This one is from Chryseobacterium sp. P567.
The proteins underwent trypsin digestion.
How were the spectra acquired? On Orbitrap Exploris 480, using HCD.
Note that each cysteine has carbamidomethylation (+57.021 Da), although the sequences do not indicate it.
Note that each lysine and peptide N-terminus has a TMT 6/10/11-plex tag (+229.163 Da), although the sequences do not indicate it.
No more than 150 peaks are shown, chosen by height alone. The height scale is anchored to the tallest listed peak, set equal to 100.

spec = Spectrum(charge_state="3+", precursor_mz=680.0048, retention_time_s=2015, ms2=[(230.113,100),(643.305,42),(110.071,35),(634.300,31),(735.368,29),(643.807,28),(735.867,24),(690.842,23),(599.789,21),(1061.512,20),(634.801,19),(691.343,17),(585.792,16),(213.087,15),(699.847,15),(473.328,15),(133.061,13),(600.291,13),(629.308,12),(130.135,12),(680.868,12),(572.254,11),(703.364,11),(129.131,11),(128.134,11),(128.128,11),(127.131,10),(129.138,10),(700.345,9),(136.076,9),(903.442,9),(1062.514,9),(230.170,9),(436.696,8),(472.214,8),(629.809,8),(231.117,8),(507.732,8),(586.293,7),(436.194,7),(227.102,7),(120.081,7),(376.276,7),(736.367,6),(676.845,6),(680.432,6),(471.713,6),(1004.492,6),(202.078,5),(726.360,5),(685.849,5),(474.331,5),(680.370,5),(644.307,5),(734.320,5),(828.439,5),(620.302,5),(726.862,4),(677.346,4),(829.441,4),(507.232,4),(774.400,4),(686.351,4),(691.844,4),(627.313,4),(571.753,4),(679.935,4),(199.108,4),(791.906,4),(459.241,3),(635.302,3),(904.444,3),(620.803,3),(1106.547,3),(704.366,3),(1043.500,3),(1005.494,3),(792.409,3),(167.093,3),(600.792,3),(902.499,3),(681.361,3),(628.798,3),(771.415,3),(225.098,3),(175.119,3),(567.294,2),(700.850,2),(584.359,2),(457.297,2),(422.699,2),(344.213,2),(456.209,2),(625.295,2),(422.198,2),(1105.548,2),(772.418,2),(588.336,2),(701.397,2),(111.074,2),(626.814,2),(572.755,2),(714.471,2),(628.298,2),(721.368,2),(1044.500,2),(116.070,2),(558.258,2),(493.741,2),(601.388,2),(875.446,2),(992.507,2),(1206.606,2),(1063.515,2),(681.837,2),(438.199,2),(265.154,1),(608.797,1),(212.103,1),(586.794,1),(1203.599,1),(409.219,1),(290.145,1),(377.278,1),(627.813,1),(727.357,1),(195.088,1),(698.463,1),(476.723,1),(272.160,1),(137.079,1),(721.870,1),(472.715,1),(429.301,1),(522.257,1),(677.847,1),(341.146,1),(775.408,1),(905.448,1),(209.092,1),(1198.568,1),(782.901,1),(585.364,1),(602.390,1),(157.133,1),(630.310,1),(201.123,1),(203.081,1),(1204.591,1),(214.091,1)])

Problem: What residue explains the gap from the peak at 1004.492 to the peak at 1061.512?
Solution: Here the gap is 57.020, a match for glycine (G) with its residue mass of 57.021.

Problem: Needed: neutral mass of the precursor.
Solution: Result 2036.993 Da; calc: (m/z − 1.00728) × 3.

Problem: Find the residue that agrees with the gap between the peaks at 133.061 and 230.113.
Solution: The separation is 97.052, consistent with proline (P) at residue mass 97.053.

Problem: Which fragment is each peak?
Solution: 133.061 y1 +N; 230.113 y2 +P; 456.209 y4 +PE; 344.213 b1 +N; 457.297 b2 +L; 588.336 b3 +M; 703.364 b4 +D; 774.400 b5 +A; 903.442 b6 +E; 1004.492 b7 +T; 1061.512 b8 +G; 1198.568 b9 +H; 599.789 b9^2; 643.305 b10^2 +S; 699.847 b11^2 +L; 735.368 b12^2 +A; 791.906 b13^2 +L; 212.103 y2-H2O; 213.087 y2-NH3; 341.146 y3-H2O; 438.199 y4-H2O; 1043.500 b8-H2O; 634.300 b10-H2O^2; 690.842 b11-H2O^2; 726.360 b12-H2O^2; 782.901 b13-H2O^2; 429.301 a2; 875.446 a6; 167.093 int GH-CO; 195.088 int GH; 199.108 int PE-CO; 201.123 int SL; 209.092 int PE-H2O; 225.098 int HS; 227.102 int PE; 272.160 int SLA; 409.219 int HSLA; 110.071 H immonium; 230.170 intact tag; 127.131 reporter ion; 128.128 reporter ion; 128.134 reporter ion; 129.131 reporter ion; 129.138 reporter ion; 130.135 reporter ion; 111.074 H immonium isotope; 214.091 y2-NH3 isotope; 231.117 y2 isotope; 600.291 b9^2 isotope; 600.792 b9^2 2nd isotope; 634.801 b10-H2O^2 isotope; 635.302 b10-H2O^2 2nd isotope; 643.807 b10^2 isotope; 644.307 b10^2 2nd isotope; 691.343 b11-H2O^2 isotope; 691.844 b11-H2O^2 2nd isotope; 700.345 b11^2 isotope; 700.850 b11^2 2nd isotope; 704.366 b4 isotope; 726.862 b12-H2O^2 isotope; 735.867 b12^2 isotope; 736.367 b12^2 2nd isotope; 775.408 b5 isotope; 792.409 b13^2 isotope; 904.444 b6 isotope; 905.448 b6 2nd isotope; 1005.494 b7 isotope; 1044.500 b8-H2O isotope; 1062.514 b8 isotope; 1063.515 b8 2nd isotope

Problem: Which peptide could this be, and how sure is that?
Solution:
1. NLMDAETGHSLALPEPN, probability 90%

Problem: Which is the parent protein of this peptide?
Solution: UvrABC system protein A (uvrA, A0AAD0YY90, Chryseobacterium indologenes), residues 253 to 269; the same sequence is also encoded elsewhere (other genes: 3).